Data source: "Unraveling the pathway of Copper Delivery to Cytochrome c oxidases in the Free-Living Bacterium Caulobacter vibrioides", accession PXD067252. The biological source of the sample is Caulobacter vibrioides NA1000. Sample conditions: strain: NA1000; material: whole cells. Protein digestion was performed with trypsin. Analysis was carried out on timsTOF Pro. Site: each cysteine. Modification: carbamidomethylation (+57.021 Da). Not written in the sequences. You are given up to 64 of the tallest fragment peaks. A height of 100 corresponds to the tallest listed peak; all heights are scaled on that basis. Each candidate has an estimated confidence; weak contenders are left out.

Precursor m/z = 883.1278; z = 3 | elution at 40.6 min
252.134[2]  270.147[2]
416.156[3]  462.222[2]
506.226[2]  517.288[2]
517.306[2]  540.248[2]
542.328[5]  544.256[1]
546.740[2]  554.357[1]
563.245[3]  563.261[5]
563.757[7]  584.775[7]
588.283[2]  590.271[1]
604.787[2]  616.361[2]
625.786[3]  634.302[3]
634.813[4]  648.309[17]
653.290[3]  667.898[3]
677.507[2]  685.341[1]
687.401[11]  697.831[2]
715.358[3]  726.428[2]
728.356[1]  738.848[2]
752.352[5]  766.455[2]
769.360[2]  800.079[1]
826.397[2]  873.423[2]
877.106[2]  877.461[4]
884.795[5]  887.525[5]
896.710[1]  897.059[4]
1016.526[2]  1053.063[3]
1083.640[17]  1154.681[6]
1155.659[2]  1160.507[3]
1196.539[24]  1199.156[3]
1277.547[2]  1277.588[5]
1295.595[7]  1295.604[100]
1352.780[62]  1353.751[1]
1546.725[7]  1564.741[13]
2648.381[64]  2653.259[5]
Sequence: DHYKPQGPSDAVPTAPVSIAVALADK
How sure: very strong, 99%
Other possibilities: none close
Modifications: none; Matched intensity: 65%; Backbone bonds with an ion: 14 of 25; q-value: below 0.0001; Protein's organism: Caulobacter vibrioides; Residues whose order the peaks leave open: D1-Y3, P5-Q6, S9-D10, P13-T14, P16-V17, S18-I19, A22-K26
Ions assigned: 252.13: int(PTA-H2O), 270.15: int(PTA), 416.16: b_3, 462.22: b_8 2+, 517.31: y_5, 542.33: y_11 2+, 544.26: b_4, 563.25: b_10 2+, 616.36: y_6, 648.31: b_12 2+, 667.90: y_14-H2O 2+, 687.40: y_7, 726.43: y_15 2+, 738.85: b_14-NH3 2+, 769.36: b_6, 826.40: b_7, 877.46: p-NH3 3+, 887.53: y_9, 1016.53: b_20 2+, 1083.64: y_11, 1154.68: y_12, 1196.54: b_11, 1277.59: b_12-H2O, 1295.60: b_12, 1352.78: y_14, 1546.73: b_15-H2O, 1564.74: b_15